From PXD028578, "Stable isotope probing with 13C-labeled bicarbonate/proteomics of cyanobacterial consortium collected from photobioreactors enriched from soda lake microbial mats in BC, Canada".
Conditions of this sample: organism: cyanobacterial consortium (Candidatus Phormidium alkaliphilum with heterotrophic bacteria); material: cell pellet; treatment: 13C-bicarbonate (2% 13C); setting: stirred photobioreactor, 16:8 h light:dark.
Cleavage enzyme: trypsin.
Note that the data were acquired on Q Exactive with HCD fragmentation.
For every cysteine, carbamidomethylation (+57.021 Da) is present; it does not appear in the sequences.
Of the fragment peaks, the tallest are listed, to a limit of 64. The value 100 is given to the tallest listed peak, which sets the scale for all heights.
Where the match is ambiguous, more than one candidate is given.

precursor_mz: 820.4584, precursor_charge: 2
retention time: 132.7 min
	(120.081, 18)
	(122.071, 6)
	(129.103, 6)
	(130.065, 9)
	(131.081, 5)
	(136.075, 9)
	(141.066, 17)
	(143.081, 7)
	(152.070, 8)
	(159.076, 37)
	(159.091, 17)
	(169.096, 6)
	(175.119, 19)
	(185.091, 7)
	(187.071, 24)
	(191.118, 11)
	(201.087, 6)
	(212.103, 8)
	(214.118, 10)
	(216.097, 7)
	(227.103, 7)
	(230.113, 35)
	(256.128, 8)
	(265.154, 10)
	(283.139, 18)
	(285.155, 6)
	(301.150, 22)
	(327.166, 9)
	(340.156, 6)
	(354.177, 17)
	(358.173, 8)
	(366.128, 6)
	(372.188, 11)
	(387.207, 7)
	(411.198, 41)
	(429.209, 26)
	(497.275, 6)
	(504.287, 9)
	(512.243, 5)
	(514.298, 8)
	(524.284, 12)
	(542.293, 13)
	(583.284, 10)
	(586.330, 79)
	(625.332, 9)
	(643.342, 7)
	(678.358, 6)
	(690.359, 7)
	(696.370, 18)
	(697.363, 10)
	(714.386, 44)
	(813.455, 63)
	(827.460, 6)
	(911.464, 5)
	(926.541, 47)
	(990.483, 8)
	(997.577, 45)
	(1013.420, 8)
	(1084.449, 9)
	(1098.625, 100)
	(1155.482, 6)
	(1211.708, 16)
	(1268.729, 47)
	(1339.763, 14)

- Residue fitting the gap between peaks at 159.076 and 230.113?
  A residue mass of 71.037, that of alanine (A), matches the observed gap of 71.037.

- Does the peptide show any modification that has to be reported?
  Negative.

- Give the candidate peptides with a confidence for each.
  SAAAAGITAIVQPGGSIR
Match probability: 99%

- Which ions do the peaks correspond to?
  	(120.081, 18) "none"
	(122.071, 6) "none"
	(129.103, 6) "none"
	(130.065, 9) "none"
	(131.081, 5) "a2"
	(136.075, 9) "none"
	(141.066, 17) "b2-H2O"
	(143.081, 7) "int(AA)"
	(152.070, 8) "none"
	(159.076, 37) "b2"
	(159.091, 17) "none"
	(169.096, 6) "none"
	(175.119, 19) "y1"
	(185.091, 7) "none"
	(187.071, 24) "none"
	(191.118, 11) "none"
	(201.087, 6) "none"
	(212.103, 8) "b3-H2O"
	(214.118, 10) "int(AAA)"
	(216.097, 7) "none"
	(227.103, 7) "none"
	(230.113, 35) "b3"
	(256.128, 8) "none"
	(265.154, 10) "none"
	(283.139, 18) "b4-H2O"
	(285.155, 6) "int(AAAA)"
	(301.150, 22) "b4"
	(327.166, 9) "none"
	(340.156, 6) "none"
	(354.177, 17) "b5-H2O"
	(358.173, 8) "none"
	(366.128, 6) "none"
	(372.188, 11) "b5"
	(387.207, 7) "none"
	(411.198, 41) "b6-H2O"
	(429.209, 26) "b6"
	(497.275, 6) "none"
	(504.287, 9) "none"
	(512.243, 5) "none"
	(514.298, 8) "a7"
	(524.284, 12) "b7-H2O"
	(542.293, 13) "b7"
	(583.284, 10) "none"
	(586.330, 79) "y6"
	(625.332, 9) "b8-H2O"
	(643.342, 7) "b8"
	(678.358, 6) "none"
	(690.359, 7) "none"
	(696.370, 18) "b9-H2O"
	(697.363, 10) "y7-NH3"
	(714.386, 44) "none"
	(813.455, 63) "y8"
	(827.460, 6) "b10"
	(911.464, 5) "none"
	(926.541, 47) "none"
	(990.483, 8) "none"
	(997.577, 45) "y10"
	(1013.420, 8) "none"
	(1084.449, 9) "none"
	(1098.625, 100) "y11"
	(1155.482, 6) "none"
	(1211.708, 16) "y12"
	(1268.729, 47) "y13"
	(1339.763, 14) "y14"

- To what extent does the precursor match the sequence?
  The calculated m/z equals 820.4599; accordingly, the error equals -1.9 ppm.

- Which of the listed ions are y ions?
  y1, y6, y8, y10, y11, y12, y13 and y14.

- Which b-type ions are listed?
  b2, b3, b4, b5, b6, b7, b8 and b10.